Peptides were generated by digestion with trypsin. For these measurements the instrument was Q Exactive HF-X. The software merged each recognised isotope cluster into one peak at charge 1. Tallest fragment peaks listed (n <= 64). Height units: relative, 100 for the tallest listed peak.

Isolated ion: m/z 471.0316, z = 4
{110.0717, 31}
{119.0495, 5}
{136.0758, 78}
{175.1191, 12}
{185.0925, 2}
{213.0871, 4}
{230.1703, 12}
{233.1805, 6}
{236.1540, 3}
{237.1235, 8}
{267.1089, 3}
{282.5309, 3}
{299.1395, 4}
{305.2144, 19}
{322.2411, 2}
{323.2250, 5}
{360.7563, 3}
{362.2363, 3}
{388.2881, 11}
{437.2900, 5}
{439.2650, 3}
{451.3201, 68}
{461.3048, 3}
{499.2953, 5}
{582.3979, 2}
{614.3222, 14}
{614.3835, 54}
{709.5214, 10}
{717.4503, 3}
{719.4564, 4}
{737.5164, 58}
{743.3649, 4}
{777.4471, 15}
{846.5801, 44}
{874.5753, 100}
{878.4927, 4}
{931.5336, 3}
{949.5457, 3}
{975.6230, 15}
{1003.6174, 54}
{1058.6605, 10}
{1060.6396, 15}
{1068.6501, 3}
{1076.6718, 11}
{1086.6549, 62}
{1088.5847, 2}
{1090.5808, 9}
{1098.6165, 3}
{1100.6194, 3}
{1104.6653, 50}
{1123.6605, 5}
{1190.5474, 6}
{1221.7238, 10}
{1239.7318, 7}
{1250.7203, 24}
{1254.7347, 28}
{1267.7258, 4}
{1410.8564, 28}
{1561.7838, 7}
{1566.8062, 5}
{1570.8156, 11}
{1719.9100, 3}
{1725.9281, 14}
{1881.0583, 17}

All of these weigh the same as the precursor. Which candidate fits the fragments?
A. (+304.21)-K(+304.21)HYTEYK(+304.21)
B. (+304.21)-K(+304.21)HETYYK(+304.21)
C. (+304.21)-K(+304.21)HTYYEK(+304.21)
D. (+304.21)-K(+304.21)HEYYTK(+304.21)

B - (+304.21)-K(+304.21)HETYYK(+304.21).

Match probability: 99%
Fragment annotation: 874.5753: b2; 136.0758: immonium Y; 451.3201: y1; 1086.6549: b4-H2O; 737.5164: b1; 1003.6174: b3; 614.3835: y2; 1104.6653: b4; 846.5801: a2; 110.0717: immonium H; 305.2144: whole tag; 777.4471: y3; 975.6230: a3; 1076.6718: a4; 709.5214: a1; 1239.7318: a5; 878.4927: y4; 1267.7258: b5; 267.1089: internal HE